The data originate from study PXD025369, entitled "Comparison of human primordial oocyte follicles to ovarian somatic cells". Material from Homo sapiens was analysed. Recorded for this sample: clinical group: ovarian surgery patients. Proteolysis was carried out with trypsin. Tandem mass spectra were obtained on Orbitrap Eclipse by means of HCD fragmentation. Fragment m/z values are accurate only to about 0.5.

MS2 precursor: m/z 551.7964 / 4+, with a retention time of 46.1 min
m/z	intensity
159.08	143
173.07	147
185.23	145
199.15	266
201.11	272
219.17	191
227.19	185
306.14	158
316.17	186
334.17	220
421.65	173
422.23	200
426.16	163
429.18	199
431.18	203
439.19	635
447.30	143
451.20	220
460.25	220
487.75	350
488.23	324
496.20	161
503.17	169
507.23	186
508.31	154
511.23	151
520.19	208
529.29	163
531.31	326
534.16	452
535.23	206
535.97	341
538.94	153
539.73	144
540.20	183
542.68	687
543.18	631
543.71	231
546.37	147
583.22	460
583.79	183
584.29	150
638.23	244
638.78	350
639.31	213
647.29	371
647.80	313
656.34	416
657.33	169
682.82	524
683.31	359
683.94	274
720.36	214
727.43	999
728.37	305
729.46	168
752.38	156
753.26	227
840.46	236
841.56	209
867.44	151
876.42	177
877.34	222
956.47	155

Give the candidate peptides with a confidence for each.
VRGLTEALAQSSASLNSTRDK
Confidence in the match: 0.99

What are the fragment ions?
426.16 b4 | 520.19 b10^2 | 583.22 y11^2 | 647.29 y12^2 | 656.34 b6 | 657.33 b6 isotope | 682.82 y13^2 | 720.36 y6 | 727.43 b7 | 728.37 b7 isotope | 840.46 b8

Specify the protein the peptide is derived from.
Rootletin (CROCC, Q5TZA2), residues 1728 to 1748.

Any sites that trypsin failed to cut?
It contains 2, located after R2 and R19.

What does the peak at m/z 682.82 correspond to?
The m/z 682.82 peak is y13^2, meaning the last 13 residues (AQSSASLNSTRDK), charge 2+.